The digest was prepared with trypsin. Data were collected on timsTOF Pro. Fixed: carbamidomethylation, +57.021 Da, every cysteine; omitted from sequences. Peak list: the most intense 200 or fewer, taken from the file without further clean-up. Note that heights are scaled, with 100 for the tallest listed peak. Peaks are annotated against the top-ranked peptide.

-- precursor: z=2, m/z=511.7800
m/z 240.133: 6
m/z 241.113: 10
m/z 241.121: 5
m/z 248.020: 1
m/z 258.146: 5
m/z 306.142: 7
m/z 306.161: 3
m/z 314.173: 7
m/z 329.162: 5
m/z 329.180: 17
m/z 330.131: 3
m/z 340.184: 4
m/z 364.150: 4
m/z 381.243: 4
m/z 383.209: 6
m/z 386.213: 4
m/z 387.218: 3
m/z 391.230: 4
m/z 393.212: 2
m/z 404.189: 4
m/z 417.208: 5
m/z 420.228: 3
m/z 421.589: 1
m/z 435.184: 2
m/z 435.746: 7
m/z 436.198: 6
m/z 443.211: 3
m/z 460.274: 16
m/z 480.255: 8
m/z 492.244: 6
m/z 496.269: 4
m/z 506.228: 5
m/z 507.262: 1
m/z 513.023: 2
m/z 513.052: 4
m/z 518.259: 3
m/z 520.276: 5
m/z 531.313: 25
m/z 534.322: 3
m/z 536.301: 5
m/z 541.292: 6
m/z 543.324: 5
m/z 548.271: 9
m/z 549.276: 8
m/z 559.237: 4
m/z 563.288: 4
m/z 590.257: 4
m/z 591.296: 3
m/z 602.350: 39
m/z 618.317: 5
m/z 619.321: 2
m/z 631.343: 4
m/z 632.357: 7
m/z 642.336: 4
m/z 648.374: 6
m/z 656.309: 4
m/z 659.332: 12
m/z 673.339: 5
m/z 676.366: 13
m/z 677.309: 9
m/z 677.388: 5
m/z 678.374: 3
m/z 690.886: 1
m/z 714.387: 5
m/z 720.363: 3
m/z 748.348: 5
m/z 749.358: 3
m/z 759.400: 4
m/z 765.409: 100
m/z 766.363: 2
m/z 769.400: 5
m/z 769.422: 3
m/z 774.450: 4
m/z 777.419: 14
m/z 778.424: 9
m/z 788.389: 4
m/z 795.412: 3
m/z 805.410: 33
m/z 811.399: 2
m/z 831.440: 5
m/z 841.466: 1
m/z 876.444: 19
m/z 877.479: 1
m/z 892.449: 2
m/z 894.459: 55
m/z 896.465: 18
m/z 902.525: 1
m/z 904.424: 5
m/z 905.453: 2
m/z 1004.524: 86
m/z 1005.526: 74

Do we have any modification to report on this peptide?
No, none.

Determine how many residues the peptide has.
Its length is 9 residues.

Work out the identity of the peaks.
460.274: y4
531.313: y5
602.350: y6
765.409: y7
383.209: y7(2+)
894.459: y8
258.146: b2
492.244: b4
563.288: b5
676.366: b6
805.410: b7
876.444: b8
329.180: y3-H2O
240.133: b2-H2O
241.121: b2-NH3
659.332: b6-NH3
788.389: b7-NH3
393.212: a3
648.374: a6
777.419: a7
306.142: internal YAA
314.173: internal ALE
364.150: internal EYA
435.184: internal EYAA
778.424: a7 isotope

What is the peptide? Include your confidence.
KEYAALEAK
Probability correct: 99%
Runners-up: n/a

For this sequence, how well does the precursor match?
Calculated m/z 511.7795 implies an error of +1.0 ppm.